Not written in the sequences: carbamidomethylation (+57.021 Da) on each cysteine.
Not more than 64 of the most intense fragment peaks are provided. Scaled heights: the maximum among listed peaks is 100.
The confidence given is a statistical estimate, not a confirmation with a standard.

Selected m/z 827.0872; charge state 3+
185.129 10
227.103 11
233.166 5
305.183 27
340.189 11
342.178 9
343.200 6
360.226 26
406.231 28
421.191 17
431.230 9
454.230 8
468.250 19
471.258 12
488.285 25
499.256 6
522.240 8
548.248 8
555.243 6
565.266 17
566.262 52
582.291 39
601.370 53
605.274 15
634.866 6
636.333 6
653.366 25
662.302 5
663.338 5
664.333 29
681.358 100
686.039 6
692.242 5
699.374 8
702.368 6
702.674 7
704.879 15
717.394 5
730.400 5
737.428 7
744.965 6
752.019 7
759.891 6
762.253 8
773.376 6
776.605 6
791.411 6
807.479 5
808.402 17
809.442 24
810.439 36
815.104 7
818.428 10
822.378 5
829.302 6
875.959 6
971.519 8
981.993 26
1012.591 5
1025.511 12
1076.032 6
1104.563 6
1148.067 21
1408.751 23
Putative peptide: ALSGTSPDDVQPGPSVGPPSKDKDK (confidence 90%)
PTMs: none
Molecular formula: C105H171N29O40
Calculated mass: 2478.2238 Da
Precursor mass error: +6.4 ppm
Intensity explained: 20%
Backbone bonds with an ion: 9 of 24
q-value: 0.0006
Protein match: Nitric oxide synthase-interacting protein (NOSIP, Q9Y314)
Location: 133-157
Protein's organism: Homo sapiens
Stretches of unproven order: A1-L2, P7-D8, V10-Q11, P12-V16, G17-K25
Labelled peaks:
185.129 10 b2
227.103 11 n/a
233.166 5 n/a
305.183 27 n/a
340.189 11 n/a
342.178 9 n/a
343.200 6 n/a
360.226 26 n/a
406.231 28 n/a
421.191 17 n/a
431.230 9 n/a
454.230 8 n/a
468.250 19 n/a
471.258 12 n/a
488.285 25 n/a
499.256 6 b6-H2O
522.240 8 n/a
548.248 8 n/a
555.243 6 n/a
565.266 17 n/a
566.262 52 n/a
582.291 39 n/a
601.370 53 n/a
605.274 15 n/a
634.866 6 n/a
636.333 6 n/a
653.366 25 n/a
662.302 5 n/a
663.338 5 n/a
664.333 29 n/a
681.358 100 n/a
686.039 6 n/a
692.242 5 n/a
699.374 8 n/a
702.368 6 y6-H2O
702.674 7 n/a
704.879 15 y14++
717.394 5 n/a
730.400 5 n/a
737.428 7 n/a
744.965 6 n/a
752.019 7 n/a
759.891 6 y15-H2O++
762.253 8 n/a
773.376 6 n/a
776.605 6 n/a
791.411 6 n/a
807.479 5 n/a
808.402 17 n/a
809.442 24 y16-H2O++
810.439 36 n/a
815.104 7 n/a
818.428 10 y16++
822.378 5 n/a
829.302 6 n/a
875.959 6 y17++
971.519 8 y9
981.993 26 y19++
1012.591 5 n/a
1025.511 12 y20++
1076.032 6 y21++
1104.563 6 y22++
1148.067 21 y23++
1408.751 23 y14

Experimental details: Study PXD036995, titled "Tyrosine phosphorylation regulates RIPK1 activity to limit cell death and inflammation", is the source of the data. The sample under study is from Homo sapiens. Experimental condition: strain: HEK293T; material: cells; genotype: overexpression of Flag-tagged human RIPK1; treatment: anti-Flag pull-down of Flag-RIPK1; extract: anti-Flag immunoprecipitate, in-gel tryptic digest. Proteolysis was carried out with trypsin. MS2 spectra: HCD, acquired on Orbitrap Fusion.